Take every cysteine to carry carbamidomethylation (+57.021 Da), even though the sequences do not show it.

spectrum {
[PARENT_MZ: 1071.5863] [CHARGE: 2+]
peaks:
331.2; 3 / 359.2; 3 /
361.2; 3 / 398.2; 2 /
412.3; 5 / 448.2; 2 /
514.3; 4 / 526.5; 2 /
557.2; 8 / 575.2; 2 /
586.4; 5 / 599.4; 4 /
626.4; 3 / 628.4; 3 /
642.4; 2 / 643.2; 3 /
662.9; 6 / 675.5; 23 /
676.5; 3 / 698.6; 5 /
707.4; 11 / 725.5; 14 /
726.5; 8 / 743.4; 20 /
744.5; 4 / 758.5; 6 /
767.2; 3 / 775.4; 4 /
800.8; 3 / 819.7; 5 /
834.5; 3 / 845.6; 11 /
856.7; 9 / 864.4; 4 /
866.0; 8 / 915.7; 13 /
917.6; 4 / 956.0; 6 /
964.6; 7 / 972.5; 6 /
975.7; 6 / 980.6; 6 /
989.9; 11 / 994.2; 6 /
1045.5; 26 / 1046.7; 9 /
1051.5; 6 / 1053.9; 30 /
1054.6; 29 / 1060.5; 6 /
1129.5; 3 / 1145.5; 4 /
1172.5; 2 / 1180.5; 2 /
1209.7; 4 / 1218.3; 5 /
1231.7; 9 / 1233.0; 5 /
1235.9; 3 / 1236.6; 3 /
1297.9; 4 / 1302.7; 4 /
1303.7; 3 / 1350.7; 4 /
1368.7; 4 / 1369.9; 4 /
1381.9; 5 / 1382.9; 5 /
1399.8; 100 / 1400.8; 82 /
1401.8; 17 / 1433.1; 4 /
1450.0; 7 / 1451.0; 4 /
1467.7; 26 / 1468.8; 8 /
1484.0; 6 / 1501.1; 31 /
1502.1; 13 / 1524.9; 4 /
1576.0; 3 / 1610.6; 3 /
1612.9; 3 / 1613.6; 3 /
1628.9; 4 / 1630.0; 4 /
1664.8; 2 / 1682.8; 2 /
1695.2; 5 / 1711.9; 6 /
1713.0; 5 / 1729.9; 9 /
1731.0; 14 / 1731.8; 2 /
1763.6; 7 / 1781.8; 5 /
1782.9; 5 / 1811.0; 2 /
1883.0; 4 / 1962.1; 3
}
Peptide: AVELTQTPASVEAAVGGTVTIK
Estimated probability: 0.99
Close rivals: none close
Mods: none
Molecular formula: C93H160N24O33
Calculated mass: 2141.1580 Da
Precursor mass error: +0.0 ppm
Matched intensity: 55%
Bonds covered: 14 of 21
Stretches of unproven order: A1-L4, S10-V11, E12-A13, G17-T18, I21-K22
Explained peaks: y3+ (361.2) | b5+ (514.3) | b6+ (642.4) | y7+ (675.5) | y7+ M+1 (676.5) | b7-H2O+ (725.5) | b7+ (743.4) | b7+ M+1 (744.5) | y9+ (845.6) | y18-H2O++ (856.7) | b10-H2O+ (980.6) | y11+ (1045.5) | y11+ M+1 (1046.7) | b12-NH3+ (1209.7) | y13+ (1231.7) | y14+ (1302.7) | y14+ M+1 (1303.7) | b14-H2O+ (1350.7) | b14+ (1368.7) | b14+ M+1 (1369.9) | y15-H2O+ (1381.9) | y15+ (1399.8) | y15+ M+1 (1400.8) | b15+ (1467.7) | b15+ M+1 (1468.8) | y16+ (1501.1) | y16+ M+1 (1502.1) | b16+ (1524.9) | y17+ (1628.9) | y17+ M+1 (1630.0) | b18-H2O+ (1664.8) | b18+ (1682.8) | y18-H2O+ (1711.9) | y18+ (1729.9) | b20+ (1883.0)

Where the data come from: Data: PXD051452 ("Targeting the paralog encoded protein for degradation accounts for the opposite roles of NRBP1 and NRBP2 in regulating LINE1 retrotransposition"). The analysed material came from Homo sapiens. Sample details: strain: MCF-7; material: cells; extract: immunoprecipitate, in-gel trypsin digest. Protease: trypsin. Fragment tolerance: 0.5 m/z.